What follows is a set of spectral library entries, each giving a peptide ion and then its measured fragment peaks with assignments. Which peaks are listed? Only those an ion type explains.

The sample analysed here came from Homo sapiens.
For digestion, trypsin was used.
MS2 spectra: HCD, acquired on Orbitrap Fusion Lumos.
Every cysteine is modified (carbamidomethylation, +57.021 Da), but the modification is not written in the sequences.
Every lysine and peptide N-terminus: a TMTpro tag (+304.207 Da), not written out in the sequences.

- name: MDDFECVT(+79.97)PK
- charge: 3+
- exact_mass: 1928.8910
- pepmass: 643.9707
120.081	26 "imm(F)",
274.690	44 "y2(2+)",
305.214	13 "intact tag",
316.208	18 "y3-98(2+)",
365.742	16 "y4-98(2+)",
436.255	10 "b1",
445.757	9 "y5-98(2+)",
451.320	54 "y1",
548.372	100 "y2",
551.281	11 "b2",
611.311	25 "precursor-98(3+)",
631.409	41 "y3-98",
666.308	80 "b3",
730.477	15 "y4-98",
785.380	8 "a4",
813.376	54 "b4",
890.506	9 "y5-98",
914.422	13 "a5",
942.417	92 "b5",
1074.452	13 "a6",
1102.447	31 "b6",
1284.552	12 "b8-98"
//
Estimated confidence: 0.99

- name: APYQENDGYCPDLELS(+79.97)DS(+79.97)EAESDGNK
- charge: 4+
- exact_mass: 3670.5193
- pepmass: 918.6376
136.075	29 "imm(Y)",
213.086	13 "int. PD",
287.098	6 "int. NDG",
305.214	14 "intact tag",
326.170	10 "int. PDL",
373.117	9 "int. CPD",
376.251	100 "b1",
389.181	8 "int. PYQ",
451.319	46 "y1",
455.213	20 "int. PDLE",
565.362	17 "y2",
605.355	7 "y3-17",
608.372	7 "a3",
622.383	48 "y3",
636.367	59 "b3",
737.411	26 "y4",
747.293	7 "int. PYQEND",
764.425	43 "b4",
806.432	7 "y5-18",
824.441	48 "y5",
893.467	31 "b5",
935.473	7 "y6-18",
953.484	21 "y6",
1007.509	11 "b6",
1024.522	16 "y7",
1036.453	10 "y16-98(2+)",
1122.535	15 "b7",
1162.531	11 "b8-17",
1179.557	29 "b8",
1314.627	7 "a9",
1342.620	22 "b9",
1502.652	11 "b10"
//
Estimated confidence: 0.99

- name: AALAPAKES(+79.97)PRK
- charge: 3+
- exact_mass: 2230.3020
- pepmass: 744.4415
305.214	2 "intact tag",
352.740	12 "y3(2+)",
376.251	3 "b1",
387.251	1 "y4-98(2+)",
447.288	3 "b2",
451.319	2 "y1",
560.372	4 "b3",
631.409	7 "b4",
704.472	11 "y3",
711.781	100 "precursor-98(3+)",
715.435	8 "b9-98(2+)",
738.436	2 "precursor-18(3+)",
751.966	5 "y8-98(2+)",
787.486	2 "y9-98(2+)",
800.955	3 "y8(2+)",
842.007	1 "b11-98(2+)",
844.027	1 "y10-98(2+)",
879.544	4 "y11-98(2+)",
902.536	1 "y5-98",
1429.861	6 "b9-98",
1502.925	3 "y8-98"
//
Estimated confidence: 0.99